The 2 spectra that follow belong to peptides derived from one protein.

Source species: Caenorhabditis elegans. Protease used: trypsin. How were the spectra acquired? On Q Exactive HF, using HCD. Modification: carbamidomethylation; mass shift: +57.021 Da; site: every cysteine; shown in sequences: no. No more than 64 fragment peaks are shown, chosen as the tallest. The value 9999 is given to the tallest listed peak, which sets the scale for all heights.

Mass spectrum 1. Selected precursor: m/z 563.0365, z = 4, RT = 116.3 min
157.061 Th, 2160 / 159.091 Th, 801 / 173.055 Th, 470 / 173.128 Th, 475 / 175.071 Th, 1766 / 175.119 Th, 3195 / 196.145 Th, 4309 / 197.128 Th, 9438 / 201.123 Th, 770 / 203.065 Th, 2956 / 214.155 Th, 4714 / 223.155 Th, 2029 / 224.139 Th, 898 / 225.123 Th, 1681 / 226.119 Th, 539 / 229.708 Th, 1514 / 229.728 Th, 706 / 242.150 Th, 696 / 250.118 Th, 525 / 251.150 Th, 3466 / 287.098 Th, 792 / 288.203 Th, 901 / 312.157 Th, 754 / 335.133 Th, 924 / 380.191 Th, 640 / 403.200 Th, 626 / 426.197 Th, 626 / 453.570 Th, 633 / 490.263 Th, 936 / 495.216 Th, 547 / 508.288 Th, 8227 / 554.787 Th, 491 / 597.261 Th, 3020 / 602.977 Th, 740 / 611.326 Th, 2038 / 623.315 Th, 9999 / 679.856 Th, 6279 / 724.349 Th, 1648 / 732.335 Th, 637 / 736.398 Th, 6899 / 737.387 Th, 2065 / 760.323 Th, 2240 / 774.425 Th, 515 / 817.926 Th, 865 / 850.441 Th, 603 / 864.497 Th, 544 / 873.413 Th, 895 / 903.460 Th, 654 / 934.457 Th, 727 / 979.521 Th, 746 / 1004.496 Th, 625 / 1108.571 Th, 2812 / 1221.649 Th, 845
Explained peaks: y1 +R = 175.119 | y2 +L = 288.203 | y4 +GY = 508.288 | y5 +D = 623.315 | y5^2 = 312.157 | y6 +L = 736.398 | y7 +K = 864.497 | y8 +D = 979.521 | y8^2 = 490.263 | y9 +E = 1108.571 | y9^2 = 554.787 | y10 +L = 1221.649 | y10^2 = 611.326 | y11^2 +H = 679.856 | y11^3 = 453.570 | y13^2 +YI = 817.926 | y15^2 +GN = 903.460 | y17^2 +SD = 1004.496 | b2 +QL = 242.150 | b2-H2O = 224.139 | b2-NH3 = 225.123 | b4-H2O = 426.197 | b6-H2O = 597.261 | b7-H2O = 760.323 | b8-H2O = 873.413 | a2 = 214.155 | internal-DG = 173.055 | internal-LS-CO = 173.128 | internal-SD-CO = 175.071 | internal-LS = 201.123 | internal-SD = 203.065 | internal-IH-CO = 223.155 | internal-IH = 251.150 | internal-DGN = 287.098 | internal-GNY = 335.133 | internal-HLE = 380.191
Suggested sequence: QLSDGNYIHLEDKLDGYLR
Estimated confidence: secure
Lower-ranked matches: none found

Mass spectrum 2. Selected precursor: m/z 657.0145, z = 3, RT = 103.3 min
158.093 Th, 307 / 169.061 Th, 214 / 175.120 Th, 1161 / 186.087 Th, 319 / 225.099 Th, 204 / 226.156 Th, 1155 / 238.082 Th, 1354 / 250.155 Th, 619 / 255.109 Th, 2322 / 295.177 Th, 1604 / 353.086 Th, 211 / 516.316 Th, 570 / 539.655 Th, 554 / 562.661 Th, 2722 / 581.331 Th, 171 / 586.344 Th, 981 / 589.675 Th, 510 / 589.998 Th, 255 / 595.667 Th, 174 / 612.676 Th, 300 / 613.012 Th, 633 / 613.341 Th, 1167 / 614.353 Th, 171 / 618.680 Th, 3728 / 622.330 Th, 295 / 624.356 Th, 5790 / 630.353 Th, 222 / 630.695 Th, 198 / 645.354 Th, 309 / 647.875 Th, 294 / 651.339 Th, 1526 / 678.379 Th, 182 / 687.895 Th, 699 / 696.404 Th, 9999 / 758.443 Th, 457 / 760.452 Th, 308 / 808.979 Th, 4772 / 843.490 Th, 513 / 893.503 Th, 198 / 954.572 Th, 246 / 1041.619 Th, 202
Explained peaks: y1 +R = 175.120 | y4 +VLE = 516.316 | y5 +E = 645.354 | y6 +L = 758.443 | y8 +PV = 954.572 | y11^2 +PRS = 647.875 | y12^2 +P = 696.404 | y13^2 +K = 760.452 | y14^2 +P = 808.979 | y14^3 = 539.655 | b2 +NA = 186.087 | b3 +S(+79.97) = 353.086 | y12-NH3^2 = 687.895 | y15-H3PO4^2 = 843.490 | b2-NH3 = 169.061 | b3-H3PO4 = 255.109 | b13-H3PO4^2 = 678.379 | a2 = 158.093 | prec-H3PO4^3 = 624.356 | prec-NH3^3 = 651.339 | internal-PK = 226.156
Suggested sequence: NAS(+79.97)PKPPRSPVLEVLER
Estimated confidence: secure
Lower-ranked matches: none found

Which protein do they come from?
AIP3 domain-containing protein (C14F11.4, B3WFT8).

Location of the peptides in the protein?
QLSDGNYIHLEDKLDGYLR (187-205), NASPKPPRSPVLEVLER (316-332).

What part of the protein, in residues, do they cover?
Coverage = 36/384 residues = 9%.